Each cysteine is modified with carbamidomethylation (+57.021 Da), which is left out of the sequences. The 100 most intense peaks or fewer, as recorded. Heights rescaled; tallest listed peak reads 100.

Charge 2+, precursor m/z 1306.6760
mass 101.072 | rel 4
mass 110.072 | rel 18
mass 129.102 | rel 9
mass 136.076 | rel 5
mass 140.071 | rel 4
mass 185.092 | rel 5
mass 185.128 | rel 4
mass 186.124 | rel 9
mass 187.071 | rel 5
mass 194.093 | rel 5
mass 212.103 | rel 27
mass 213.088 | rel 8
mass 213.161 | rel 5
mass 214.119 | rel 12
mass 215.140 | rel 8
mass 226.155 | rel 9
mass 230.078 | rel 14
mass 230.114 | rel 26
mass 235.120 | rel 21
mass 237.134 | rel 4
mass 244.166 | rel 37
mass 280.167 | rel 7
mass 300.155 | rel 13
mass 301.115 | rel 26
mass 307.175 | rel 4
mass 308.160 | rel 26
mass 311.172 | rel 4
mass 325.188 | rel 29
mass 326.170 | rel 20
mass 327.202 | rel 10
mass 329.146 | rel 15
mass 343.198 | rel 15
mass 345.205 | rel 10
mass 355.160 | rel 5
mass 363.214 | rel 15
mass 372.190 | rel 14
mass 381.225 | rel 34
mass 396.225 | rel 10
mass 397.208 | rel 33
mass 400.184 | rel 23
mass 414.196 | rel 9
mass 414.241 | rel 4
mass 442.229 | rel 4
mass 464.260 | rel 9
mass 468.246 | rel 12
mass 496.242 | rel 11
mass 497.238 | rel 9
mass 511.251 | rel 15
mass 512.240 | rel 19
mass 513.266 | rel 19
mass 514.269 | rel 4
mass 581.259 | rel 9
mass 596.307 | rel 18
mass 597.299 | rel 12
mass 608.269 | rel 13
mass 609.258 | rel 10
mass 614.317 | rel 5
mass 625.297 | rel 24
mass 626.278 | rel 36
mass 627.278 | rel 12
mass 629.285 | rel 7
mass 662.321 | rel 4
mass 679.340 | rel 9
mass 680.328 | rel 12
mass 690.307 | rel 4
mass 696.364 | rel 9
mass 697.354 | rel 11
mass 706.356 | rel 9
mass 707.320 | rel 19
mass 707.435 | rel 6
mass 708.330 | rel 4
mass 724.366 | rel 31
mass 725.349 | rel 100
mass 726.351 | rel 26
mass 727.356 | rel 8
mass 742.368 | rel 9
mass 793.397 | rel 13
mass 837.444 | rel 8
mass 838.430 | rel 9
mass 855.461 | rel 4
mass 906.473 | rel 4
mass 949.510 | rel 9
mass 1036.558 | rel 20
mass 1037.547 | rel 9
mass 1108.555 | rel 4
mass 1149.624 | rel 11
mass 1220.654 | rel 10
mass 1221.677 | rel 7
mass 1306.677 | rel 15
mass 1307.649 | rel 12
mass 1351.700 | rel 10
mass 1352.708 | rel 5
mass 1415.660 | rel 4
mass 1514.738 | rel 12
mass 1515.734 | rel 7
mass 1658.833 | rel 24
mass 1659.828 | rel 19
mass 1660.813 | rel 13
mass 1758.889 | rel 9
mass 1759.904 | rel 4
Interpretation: QTIADNVLVGSYMALSNQGGLVHPK
Conf.: 0.99
Other possibilities: n/a
Modifications: none; Calculated mass: 2611.3428 Da; Error: -2.1 ppm; Matched intensity: 69%; Backbone bonds with an ion: 13 of 24; Source protein: Eukaryotic translation initiation factor 6 (tif-6, Q7S2W6); Position in protein: 140-164; Species: Neurospora crassa
Fragment ions: 101.072 = a1 | 110.072 = imm H | 129.102 = y1-H2O | 136.076 = imm Y | 185.128 = int. IA | 186.124 = int. NV-CO | 187.071 = int. AD | 212.103 = b2-H2O | 213.088 = b2-NH3 | 213.161 = int. VL | 214.119 = int. NV | 215.140 = int. TI | 226.155 = y2-H2O | 230.078 = int. DN | 230.114 = b2 | 235.120 = int. HP | 237.134 = int. VH | 244.166 = y2 | 300.155 = int. IAD | 301.115 = int. ADN | 325.188 = b3-H2O | 326.170 = b3-NH3 | 327.202 = int. NVL | 329.146 = int. DNV | 343.198 = b3 | 363.214 = y3-H2O | 381.225 = y3 | 396.225 = b4-H2O | 397.208 = b4-NH3 | 400.184 = int. ADNV | 414.196 = int. IADN | 414.241 = b4 | 442.229 = int. DNVL | 511.251 = b5-H2O | 512.240 = b5-NH3 | 625.297 = b6-H2O | 626.278 = b6-NH3 | 627.278 = b6-NH3 isotope | 724.366 = b7-H2O | 725.349 = b7-NH3 | 726.351 = b7-NH3 isotope | 727.356 = b7-NH3 2nd isotope | 742.368 = b7 | 837.444 = b8-H2O | 838.430 = b8-NH3 | 855.461 = b8 | 949.510 = y9 | 1036.558 = y10 | 1149.624 = y11 | 1220.654 = y12 | 1306.677 = precursor^2+ | 1351.700 = y13 | 1352.708 = y13 isotope | 1658.833 = y16 | 1659.828 = y16 isotope

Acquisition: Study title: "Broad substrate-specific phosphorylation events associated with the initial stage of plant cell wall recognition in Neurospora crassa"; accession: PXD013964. The origin of the sample is Neurospora crassa. Recorded for this sample: strain: FGSC 2489; genotype: wild type; medium: Vogel's salts, pre-grown on 2% sucrose; treatment: cellobiose; dose: 0.5%; time: 2 minute. Proteins were subjected to digestion with trypsin. Run on Q Exactive.